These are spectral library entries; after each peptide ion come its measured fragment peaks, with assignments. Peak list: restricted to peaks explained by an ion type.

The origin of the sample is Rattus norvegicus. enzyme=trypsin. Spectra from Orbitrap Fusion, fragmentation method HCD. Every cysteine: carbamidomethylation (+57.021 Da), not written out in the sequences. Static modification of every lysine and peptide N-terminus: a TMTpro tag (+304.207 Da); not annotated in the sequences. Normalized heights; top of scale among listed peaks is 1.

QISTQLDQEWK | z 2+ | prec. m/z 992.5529
159.09 / 0.05 [imm W] | 230.11 / 0.05 [internal TQ] | 244.09 / 0.03 [internal DQ] | 258.11 / 0.03 [internal QE] |
305.21 / 0.37 [tag ion] | 357.18 / 0.02 [internal QLD] | 373.14 / 0.02 [internal DQE] | 405.28 / 0.22 [a1] |
430.23 / 0.03 [internal ISTQ] | 433.27 / 1.00 [b1] | 451.32 / 0.75 [y1] | 486.22 / 0.02 [internal LDQE] |
518.36 / 0.15 [a2] | 546.36 / 0.34 [b2] | 605.39 / 0.03 [a3] | 615.38 / 0.03 [b3-H2O] |
633.39 / 0.20 [b3] | 637.40 / 0.38 [y2] | 706.44 / 0.03 [a4] | 716.43 / 0.07 [b4-H2O] |
734.44 / 0.11 [b4] | 748.43 / 0.04 [y3-H2O] | 766.44 / 0.11 [y3] | 834.50 / 0.04 [a5] |
844.49 / 0.04 [b5-H2O] | 862.50 / 0.16 [b5] | 877.48 / 0.09 [y4-NH3] | 894.50 / 0.14 [y4] |
895.50 / 0.15 [y4 isotope] | 975.58 / 0.06 [b6] | 1009.53 / 0.11 [y5] | 1090.61 / 0.18 [b7] |
1091.61 / 0.18 [b7 isotope] | 1122.61 / 0.06 [y6] | 1123.61 / 0.08 [y6 isotope] | 1218.66 / 0.05 [b8] |
1219.67 / 0.07 [b8 isotope] | 1347.71 / 0.06 [b9] | 1438.75 / 0.02 [y9] | 1534.79 / 0.05 [y10-NH3]
Probability correct: 99%

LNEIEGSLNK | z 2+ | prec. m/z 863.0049
216.10 / 0.04 [internal NE-CO] | 243.13 / 0.06 [internal EI] | 244.09 / 0.10 [internal NE] | 305.21 / 0.87 [tag ion] |
357.18 / 0.08 [internal NEI] | 390.30 / 0.42 [a1] | 418.30 / 0.91 [b1] | 451.32 / 0.91 [y1] |
532.34 / 0.45 [b2] | 548.34 / 0.10 [y2-NH3] | 565.36 / 0.62 [y2] | 633.39 / 0.29 [a3] |
661.38 / 1.00 [b3] | 678.45 / 0.27 [y3] | 746.47 / 0.20 [a4] | 765.48 / 0.18 [y4] |
774.47 / 0.52 [b4] | 804.49 / 0.06 [y5-H2O] | 822.50 / 0.58 [y5] | 854.00 / 0.10 [precursor-H2O++] |
854.49 / 0.13 [precursor-NH3++] | 875.52 / 0.07 [a5] | 886.49 / 0.04 [b5-NH3] | 903.51 / 0.54 [b5] |
933.53 / 0.07 [y6-H2O] | 951.54 / 0.47 [y6] | 960.53 / 0.21 [b6] | 1019.57 / 0.08 [a7] |
1029.56 / 0.11 [b7-H2O] | 1047.56 / 0.28 [b7] | 1064.63 / 0.17 [y7] | 1142.64 / 0.07 [b8-H2O] |
1160.65 / 0.08 [b8] | 1193.67 / 0.08 [y8] | 1274.69 / 0.16 [b9] | 1290.69 / 0.04 [y9-NH3] |
1307.71 / 0.16 [y9]
Probability correct: 99%

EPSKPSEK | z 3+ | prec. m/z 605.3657
305.21 / 0.39 [tag ion] | 406.26 / 0.23 [a1] | 434.26 / 1.00 [b1] | 451.32 / 0.23 [y1] |
525.83 / 0.16 [b4++] | 531.31 / 0.02 [b2] | 580.36 / 0.05 [y2] | 590.35 / 0.02 [a3] |
598.88 / 0.05 [y5++] | 599.38 / 0.06 [internal PSK-H2O] | 617.39 / 0.12 [internal PSK] | 617.87 / 0.02 [b6++] |
618.34 / 0.08 [b3] | 642.39 / 0.02 [y6++] | 667.39 / 0.07 [y3] | 682.39 / 0.04 [b7++] |
690.92 / 0.50 [y7++] | 746.44 / 0.06 [y4-H2O] | 764.45 / 0.83 [y4] | 930.52 / 0.03 [internal PSKPSE] |
1050.65 / 0.02 [b4] | 1380.84 / 0.02 [y7]
Probability correct: 99%